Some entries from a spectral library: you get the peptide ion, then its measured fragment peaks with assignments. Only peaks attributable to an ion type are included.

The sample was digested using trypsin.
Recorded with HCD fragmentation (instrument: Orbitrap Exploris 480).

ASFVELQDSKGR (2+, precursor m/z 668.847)
932.477 → 999 (y8)
120.081 → 625 (imm. F)
803.435 → 600 (y7)
288.134 → 532 (b3-H2O)
690.352 → 461 (y6)
1031.546 → 361 (y9)
589.811 → 316 (y10++)
306.144 → 267 (b3)
516.277 → 229 (y9++)
562.294 → 217 (y5)
447.267 → 180 (y4)
633.327 → 160 (y11++)
405.213 → 142 (b4)
219.149 → 119 (internal-FV-CO)
377.219 → 118 (a4)
659.838 → 117 (p-H2O++)
466.742 → 112 (y8++)
534.255 → 106 (b5)
232.140 → 102 (y2)
1178.613 → 93 (y10)
914.467 → 79 (y8-H2O)
915.456 → 75 (y8-NH3)
159.076 → 72 (b2)
247.144 → 68 (internal-FV)
402.221 → 62 (y7++)
229.117 → 58 (internal-VE)
673.328 → 57 (y6-NH3)
376.185 → 54 (internal-FVE)
175.118 → 53 (y1)
235.107 → 48 (internal-SF)
131.081 → 45 (a2)
207.112 → 44 (internal-SF-CO)
457.737 → 43 (y8-H2O++)
647.341 → 39 (b6)
506.260 → 37 (a5)
360.235 → 37 (y3)
629.322 → 37 (b6-H2O)
463.219 → 32 (internal-SFVE)
334.177 → 31 (internal-SFV)
786.415 → 30 (y7-NH3)
581.305 → 27 (y10-H2O++ isotope)
624.326 → 25 (y11-H2O++)
672.345 → 24 (y6-H2O)
580.801 → 21 (y10-H2O++)
201.123 → 21 (internal-VE-CO)
624.819 → 18 (y11-NH3++)
342.202 → 17 (internal-VEL)
Confidence: firm

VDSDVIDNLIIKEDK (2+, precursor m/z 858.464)
1200.682 → 999 (y10)
1087.597 → 914 (y9)
417.160 → 773 (b4)
519.276 → 509 (y4)
751.408 → 473 (y13++)
215.102 → 435 (b2)
147.113 → 420 (y1)
849.447 → 409 (p-H2O++)
516.228 → 405 (b5)
972.576 → 385 (y8)
129.102 → 384 (y1-H2O)
632.363 → 359 (y5)
488.233 → 278 (a5)
262.139 → 264 (y2)
808.918 → 252 (y14++)
302.134 → 234 (b3)
745.454 → 209 (y6)
1299.755 → 208 (y11)
318.094 → 182 (internal-DSD)
391.181 → 179 (y3)
130.086 → 165 (y1-NH3)
971.473 → 163 (b9)
399.151 → 159 (b4-H2O)
Confidence: good